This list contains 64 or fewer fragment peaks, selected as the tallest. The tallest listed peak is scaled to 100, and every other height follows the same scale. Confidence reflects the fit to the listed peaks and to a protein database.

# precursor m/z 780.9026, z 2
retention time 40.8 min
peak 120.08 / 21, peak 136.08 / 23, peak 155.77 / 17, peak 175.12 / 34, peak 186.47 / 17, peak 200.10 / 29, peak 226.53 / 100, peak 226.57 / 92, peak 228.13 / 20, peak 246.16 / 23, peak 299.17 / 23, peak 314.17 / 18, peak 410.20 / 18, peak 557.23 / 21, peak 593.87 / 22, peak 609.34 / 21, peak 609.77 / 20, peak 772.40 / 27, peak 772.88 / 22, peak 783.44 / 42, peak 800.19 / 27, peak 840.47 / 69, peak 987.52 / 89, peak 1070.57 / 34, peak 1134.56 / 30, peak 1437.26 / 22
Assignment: QAVQM(+15.99)FGPAQAAVAR (very high)
Mods: oxidation on M5
Elemental formula: C67H109N21O20S
Share of listed intensity explained: 51%
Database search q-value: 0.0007
What each peak is: y1 175.12, y2 246.16, y8 783.44, y9 840.47, y10 987.52, y11 1134.56, b2 200.10, b3 299.17, y11-CH4SO 1070.57, b4-NH3 410.20, b5-NH3 557.23, internal VQ 228.13, imm. F 120.08

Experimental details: Proteolytic enzyme: trypsin. Setup: Orbitrap Exploris 480, HCD.